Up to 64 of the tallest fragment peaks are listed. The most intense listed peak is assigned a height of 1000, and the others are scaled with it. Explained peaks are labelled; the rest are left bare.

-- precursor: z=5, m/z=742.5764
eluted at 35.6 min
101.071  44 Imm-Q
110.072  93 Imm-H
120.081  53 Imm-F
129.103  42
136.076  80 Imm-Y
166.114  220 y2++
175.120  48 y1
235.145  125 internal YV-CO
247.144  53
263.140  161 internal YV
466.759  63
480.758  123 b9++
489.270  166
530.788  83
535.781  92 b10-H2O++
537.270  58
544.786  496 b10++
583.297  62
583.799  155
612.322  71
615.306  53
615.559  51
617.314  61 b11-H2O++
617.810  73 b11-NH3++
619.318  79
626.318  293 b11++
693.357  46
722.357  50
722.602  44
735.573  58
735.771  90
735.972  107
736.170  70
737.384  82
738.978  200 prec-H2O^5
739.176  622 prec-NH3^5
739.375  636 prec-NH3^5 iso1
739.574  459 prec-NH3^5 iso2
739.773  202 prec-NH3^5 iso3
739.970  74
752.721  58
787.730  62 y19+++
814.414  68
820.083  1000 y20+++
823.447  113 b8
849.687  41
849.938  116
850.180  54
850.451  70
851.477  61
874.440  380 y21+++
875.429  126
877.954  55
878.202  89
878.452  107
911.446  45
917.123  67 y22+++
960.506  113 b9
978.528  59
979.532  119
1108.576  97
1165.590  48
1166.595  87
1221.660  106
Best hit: EAIARPANHQYPSYVGMLAFRQEVANWYDRR
How sure: 0.60
Measured neutral mass: 3707.846 Da

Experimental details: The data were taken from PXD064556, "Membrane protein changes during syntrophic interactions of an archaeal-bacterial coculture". Organisms in this study: Nitratidesulfovibrio vulgaris str. Hildenborough and Methanococcus maripaludis S2. The sample: material: whole cells; medium: CCMA medium, anaerobic, 37 °C; time: stationary phase. Cleavage enzyme: trypsin. The instrument was Orbitrap Exploris 480, and the fragmentation method was HCD.